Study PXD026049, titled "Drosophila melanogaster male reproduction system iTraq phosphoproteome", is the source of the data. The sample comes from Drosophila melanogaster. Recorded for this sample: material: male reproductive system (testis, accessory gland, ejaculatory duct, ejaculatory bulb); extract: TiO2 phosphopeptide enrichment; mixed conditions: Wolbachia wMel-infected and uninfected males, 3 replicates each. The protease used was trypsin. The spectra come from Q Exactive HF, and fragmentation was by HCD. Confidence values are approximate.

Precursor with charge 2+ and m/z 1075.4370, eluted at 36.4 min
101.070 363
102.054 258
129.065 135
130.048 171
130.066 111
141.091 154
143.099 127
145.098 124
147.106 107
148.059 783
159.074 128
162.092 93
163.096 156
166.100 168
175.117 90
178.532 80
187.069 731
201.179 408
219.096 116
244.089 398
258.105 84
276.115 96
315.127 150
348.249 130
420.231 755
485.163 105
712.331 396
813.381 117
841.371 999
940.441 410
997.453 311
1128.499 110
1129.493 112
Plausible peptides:
#1 (itraq8)-DYEEVGMDSGDGEGEGAE [0.90]
Modifications: an iTRAQ 8-plex tag on the N-terminus
Explained intensity: 62%
Bond coverage: 9 of 17
Termini: one end was not made by the enzyme
Stretches of unproven order: Y2-E3, D8-E15
Peak annotations: 148.059 [y1] | 219.096 [y2] | 276.115 [y3] | 420.231 [b1] | 712.331 [b3] | 841.371 [b4] | 940.441 [b5] | 997.453 [b6] | 1128.499 [b7] | 130.048 [y1-H2O] | 258.105 [y3-H2O] | 813.381 [a4] | 244.089 [int GEG] | 315.127 [int GEGA] | 102.054 [imm. E] | 1129.493 [b7 iso1]